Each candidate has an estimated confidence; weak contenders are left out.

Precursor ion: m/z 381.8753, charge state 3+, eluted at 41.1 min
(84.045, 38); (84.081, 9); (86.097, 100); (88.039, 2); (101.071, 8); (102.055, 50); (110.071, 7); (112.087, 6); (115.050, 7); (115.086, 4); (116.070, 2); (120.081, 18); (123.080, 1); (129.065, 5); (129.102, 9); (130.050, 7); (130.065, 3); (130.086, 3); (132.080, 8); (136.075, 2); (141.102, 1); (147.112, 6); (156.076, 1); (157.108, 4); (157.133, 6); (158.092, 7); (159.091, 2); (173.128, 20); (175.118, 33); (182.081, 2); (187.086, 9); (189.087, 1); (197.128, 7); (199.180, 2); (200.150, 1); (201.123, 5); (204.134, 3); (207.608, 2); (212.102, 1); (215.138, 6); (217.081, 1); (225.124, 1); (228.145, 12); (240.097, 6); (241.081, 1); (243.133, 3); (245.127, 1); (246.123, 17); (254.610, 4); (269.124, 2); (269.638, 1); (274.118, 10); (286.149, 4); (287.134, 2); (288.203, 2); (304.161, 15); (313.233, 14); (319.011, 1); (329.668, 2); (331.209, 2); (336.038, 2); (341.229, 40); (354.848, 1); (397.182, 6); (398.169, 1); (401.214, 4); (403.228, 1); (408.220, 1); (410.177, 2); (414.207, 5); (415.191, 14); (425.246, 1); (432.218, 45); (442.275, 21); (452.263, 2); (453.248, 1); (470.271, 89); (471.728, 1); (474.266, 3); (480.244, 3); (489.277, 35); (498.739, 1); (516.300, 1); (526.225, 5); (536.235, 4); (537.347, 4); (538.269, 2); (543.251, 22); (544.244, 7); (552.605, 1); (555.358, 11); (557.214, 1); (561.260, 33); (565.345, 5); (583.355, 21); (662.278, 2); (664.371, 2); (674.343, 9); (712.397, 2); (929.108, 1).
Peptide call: RALELEQER (confident, 99%)
Elemental formula: C47H82N16O17; Backbone bonds with an ion: 7 of 8; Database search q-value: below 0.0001; Protein: Moesin (Msn, P26041); Measured neutral mass: 1142.604 Da; Order taken from the database: R1-A2
Fragment ions: immonium L/I (86.097); b4+ (470.271); immonium E (102.055); y3+ (432.218); b3+ (341.229); immonium E-H2O (84.045); y4+ (561.260); y1+ (175.118); y4-H2O+ (543.251); b5+ (583.355); a4+ (442.275); y2+ (304.161); y3-NH3+ (415.191); a3+ (313.233); b2+ (228.145); a5+ (555.358); y5+ (674.343); immonium Q (101.071); y1-NH3+ (158.092); immonium R-NH3 (112.087); internal LE-CO (215.138); y3-H2O+ (414.207); b5-H2O+ (565.345); y1-H2O+ (157.108); y2-H2O+ (286.149); internal LE (243.133); b6+ (712.397); y3-H2O++ (207.608); b4-H2O+ (452.263); y2-NH3+ (287.134); a2+ (200.150); b4-NH3+ (453.248); internal LE-H2O (225.124)

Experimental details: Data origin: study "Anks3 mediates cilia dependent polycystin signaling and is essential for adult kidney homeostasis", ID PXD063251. Organism(s): Mus musculus. Sample details: strain: Pkd1 flox/flox; Pax8rtTA; TetOCre; material: primary kidney cell culture; extract: anti-Anks3 immunoprecipitate, 75 kDa gel band. Cleaved with trypsin. The measurements were made on Q Exactive Plus.